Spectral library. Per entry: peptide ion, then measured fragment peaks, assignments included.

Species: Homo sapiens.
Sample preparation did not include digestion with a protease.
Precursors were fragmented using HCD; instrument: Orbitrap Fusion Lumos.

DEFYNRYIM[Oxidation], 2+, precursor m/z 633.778
- 110.071	0.10
- 120.081	0.54 [imm(F)]
- 129.102	0.23
- 136.076	0.28 [imm(Y)]
- 155.070	0.15
- 166.053	0.63 [y1]
- 178.213	0.11
- 181.061	0.15
- 182.081	0.10
- 215.139	0.15 [y2-CH4SO]
- 217.082	0.68 [a2]
- 221.092	0.11
- 223.107	0.11
- 243.134	0.10
- 245.077	0.83 [b2]
- 246.134	0.15
- 263.103	0.11
- 279.137	0.15 [y2]
- 283.144	0.16
- 392.146	0.15 [b3]
- 424.196	0.28
- 434.204	0.17
- 438.194	0.17
- 480.711	0.10
- 551.758	0.16
- 552.249	0.21
- 598.301	0.14 [y4]
- 607.282	0.10
- 648.347	0.14 [y5-CH4SO]
- 712.344	0.50 [y5]
- 811.411	0.28 [y6-CH4SO]
- 813.481	0.15
- 825.355	0.21 [b6]
- 857.427	0.10
- 875.405	1.00 [y6]
- 958.474	0.31 [y7-CH4SO]
- 988.417	0.24 [b7]
- 1022.479	0.63 [y7]
- 1073.497	0.25
- 1101.503	0.27 [b8]
Estimated confidence: 0.99

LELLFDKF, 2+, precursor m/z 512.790
- 114.091	0.11
- 120.081	0.36 [imm(F)]
- 129.102	0.39
- 136.076	0.12
- 166.086	0.38 [y1]
- 178.217	0.17
- 184.073	0.29
- 199.180	0.16 [internal LL-CO]
- 215.139	0.73 [a2]
- 223.107	0.17
- 226.028	0.12
- 226.119	0.18
- 227.177	0.12 [internal LL]
- 243.134	1.00 [b2]
- 244.129	0.14 [internal DK]
- 251.103	0.10
- 279.171	0.10
- 294.181	0.28 [y2]
- 323.197	0.41
- 328.061	0.12
- 340.072	0.20
- 356.218	0.22 [b3]
- 366.148	0.13
- 371.207	0.23
- 391.199	0.12 [y3-H2O]
- 394.144	0.14
- 409.208	0.21 [y3]
- 438.100	0.09
- 438.136	0.17
- 439.142	0.68
- 456.145	0.10
- 469.327	0.13
- 495.355	0.10
- 556.275	0.33 [y4]
- 669.361	0.28 [y5]
- 764.436	0.09 [y6-H2O]
- 782.444	0.56 [y6]
- 893.475	0.11 [y7-H2O]
- 911.489	0.21 [y7]
- 916.264	0.10
Estimated confidence: 0.99

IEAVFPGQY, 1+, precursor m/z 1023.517
- 110.798	0.05
- 116.575	0.05
- 120.081	0.11 [imm(F)]
- 124.075	0.05
- 129.295	0.06
- 136.076	0.08 [imm(Y)]
- 136.169	0.05
- 138.155	0.07
- 153.858	0.07
- 162.418	0.05
- 163.597	0.06
- 178.215	0.23
- 186.087	0.19 [internal GQ]
- 233.165	0.07
- 234.291	0.07
- 243.134	0.20 [b2]
- 255.145	0.12
- 261.159	0.07
- 274.701	0.08
- 283.140	0.73 [internal PGQ]
- 292.128	0.14 [y2-H2O]
- 293.113	0.13
- 300.155	0.25 [internal EAV]
- 310.140	0.14 [y2]
- 314.172	0.42 [b3]
- 385.246	0.15 [a4]
- 413.239	0.10 [b4]
- 414.411	0.08
- 421.042	0.08
- 447.189	0.14 [y4-NH3]
- 461.242	0.09
- 464.214	1.00 [y4]
- 478.106	0.08
- 611.283	0.31 [y5]
- 639.327	0.07
- 918.924	0.09
Estimated confidence: 0.99

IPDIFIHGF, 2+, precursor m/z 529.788
- 114.091	0.16
- 120.081	0.87 [imm(F)]
- 123.117	0.09
- 126.092	0.13
- 136.076	0.21
- 166.086	1.00 [y1]
- 178.219	0.11
- 184.073	0.10
- 209.092	0.12
- 216.123	0.74
- 223.108	0.08 [y2]
- 227.176	0.10
- 253.118	0.12
- 279.170	0.24
- 280.165	0.09
- 285.134	0.09
- 299.205	0.08
- 356.172	0.10
- 393.249	0.17
- 412.287	0.08
- 437.168	0.09
- 437.348	0.49
- 438.299	0.11
- 465.267	0.08
- 469.257	0.11
- 473.258	0.08 [y4]
- 499.329	0.08
- 511.350	0.10
- 512.299	0.10
- 512.334	0.28
- 512.373	0.17
- 513.330	0.11
- 568.324	0.15 [b5-H2O]
- 648.226	0.11
- 666.239	0.11
- 705.376	0.19
- 733.404	0.09 [y6]
- 776.412	0.23
- 779.319	0.08
- 875.480	0.13 [b8-H2O]
Estimated confidence: 0.95

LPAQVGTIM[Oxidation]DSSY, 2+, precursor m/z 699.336
- 110.071	0.10
- 120.081	0.20
- 129.102	0.40
- 136.076	0.48 [imm(Y)]
- 165.054	0.12
- 175.072	0.10
- 178.219	0.19
- 182.081	0.49 [y1]
- 183.149	0.18 [a2]
- 202.108	0.13
- 211.145	0.10 [b2]
- 216.123	0.14
- 235.119	0.10
- 243.135	0.10
- 263.070	0.23
- 269.114	0.39 [y2]
- 281.782	0.09
- 284.186	1.00
- 285.183	0.13
- 297.156	0.19 [internal PAQ]
- 298.202	0.50
- 410.242	0.22 [b4]
- 453.246	0.15 [internal PAQVG]
- 485.285	0.67
- 499.302	0.33
- 505.284	0.14
- 509.310	0.21 [b5]
- 583.190	0.09
- 599.319	0.10
- 606.339	0.12
- 649.367	0.27 [b7-H2O]
- 667.377	0.18 [b7]
- 681.394	0.12
- 682.283	0.12
- 762.455	0.10 [b8-H2O]
- 763.446	0.12 [b8-NH3]
- 780.463	0.38 [b8]
- 927.491	0.14 [b9]
- 978.514	0.12
- 1042.528	0.18 [b10]
Estimated confidence: 0.99